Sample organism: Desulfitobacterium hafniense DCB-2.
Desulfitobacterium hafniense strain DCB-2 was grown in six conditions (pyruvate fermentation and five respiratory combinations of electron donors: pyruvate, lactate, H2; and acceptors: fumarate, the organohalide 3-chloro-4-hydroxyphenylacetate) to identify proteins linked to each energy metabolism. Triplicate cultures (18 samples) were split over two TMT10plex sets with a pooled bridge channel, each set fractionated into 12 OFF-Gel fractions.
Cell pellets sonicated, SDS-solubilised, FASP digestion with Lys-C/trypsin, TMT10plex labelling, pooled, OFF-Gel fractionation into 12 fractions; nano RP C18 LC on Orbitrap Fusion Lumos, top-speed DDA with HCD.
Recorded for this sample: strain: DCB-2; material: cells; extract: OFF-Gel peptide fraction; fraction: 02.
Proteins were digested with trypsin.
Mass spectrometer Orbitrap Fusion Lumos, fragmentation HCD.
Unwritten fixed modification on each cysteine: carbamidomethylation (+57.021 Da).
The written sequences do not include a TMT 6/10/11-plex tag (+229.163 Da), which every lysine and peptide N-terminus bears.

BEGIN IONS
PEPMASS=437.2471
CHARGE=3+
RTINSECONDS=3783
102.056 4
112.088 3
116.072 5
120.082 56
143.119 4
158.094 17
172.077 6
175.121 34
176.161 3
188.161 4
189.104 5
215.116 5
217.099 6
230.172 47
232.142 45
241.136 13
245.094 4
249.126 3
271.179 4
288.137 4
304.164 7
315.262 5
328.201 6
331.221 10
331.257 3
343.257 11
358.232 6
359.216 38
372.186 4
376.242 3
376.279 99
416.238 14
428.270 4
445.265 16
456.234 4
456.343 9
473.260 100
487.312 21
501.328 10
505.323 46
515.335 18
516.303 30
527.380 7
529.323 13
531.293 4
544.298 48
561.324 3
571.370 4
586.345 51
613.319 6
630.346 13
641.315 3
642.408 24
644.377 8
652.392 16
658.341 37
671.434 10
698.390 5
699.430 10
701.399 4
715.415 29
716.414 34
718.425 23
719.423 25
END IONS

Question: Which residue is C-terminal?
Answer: Lysine, K.

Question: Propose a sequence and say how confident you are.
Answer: ENANFEK 0.99

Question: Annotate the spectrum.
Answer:
102.06  immonium E
120.08  immonium F
230.17  tag ion
331.22  a1
359.22  b1
376.28  y1
445.27  a2
456.23  b2-NH3
473.26  b2
487.31  y2-H2O
505.32  y2
516.30  a3
544.30  b3
630.35  a4
641.32  b4-NH3
652.39  y3
658.34  b4

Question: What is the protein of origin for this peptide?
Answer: Elongation factor G (Dhaf_2972, B8FYS2), residues 139 to 145.

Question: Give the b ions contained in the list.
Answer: b1, b2, b3 and b4.

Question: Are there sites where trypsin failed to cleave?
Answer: No missed sites.